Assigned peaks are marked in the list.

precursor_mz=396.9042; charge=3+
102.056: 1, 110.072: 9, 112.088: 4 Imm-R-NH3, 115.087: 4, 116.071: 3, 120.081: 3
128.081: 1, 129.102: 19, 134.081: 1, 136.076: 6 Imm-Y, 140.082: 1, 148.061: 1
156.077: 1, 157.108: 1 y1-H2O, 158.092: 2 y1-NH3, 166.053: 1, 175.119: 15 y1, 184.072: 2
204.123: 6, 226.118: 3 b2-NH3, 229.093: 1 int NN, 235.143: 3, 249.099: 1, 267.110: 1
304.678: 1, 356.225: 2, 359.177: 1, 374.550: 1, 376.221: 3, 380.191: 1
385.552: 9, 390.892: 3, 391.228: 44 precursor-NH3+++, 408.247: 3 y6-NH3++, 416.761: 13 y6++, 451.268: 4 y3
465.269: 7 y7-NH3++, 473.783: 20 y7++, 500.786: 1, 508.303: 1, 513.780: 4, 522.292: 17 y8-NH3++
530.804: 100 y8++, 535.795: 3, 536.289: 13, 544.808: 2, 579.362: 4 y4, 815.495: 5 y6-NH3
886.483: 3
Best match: KNNPRKYLR [99%]
Mods: none; Precursor error: +1.7 ppm; Explained intensity: 69%; Observed mass: 1187.691 Da

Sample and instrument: organism=Homo sapiens. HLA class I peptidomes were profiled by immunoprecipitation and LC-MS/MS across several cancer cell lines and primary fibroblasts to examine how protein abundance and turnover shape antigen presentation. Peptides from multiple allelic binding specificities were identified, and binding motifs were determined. Sample details: strain: HCC1143; material: cells; extract: HLA class I bound peptides (immunoprecipitation); method: Q Exactive. Peptides were fragmented with HCD.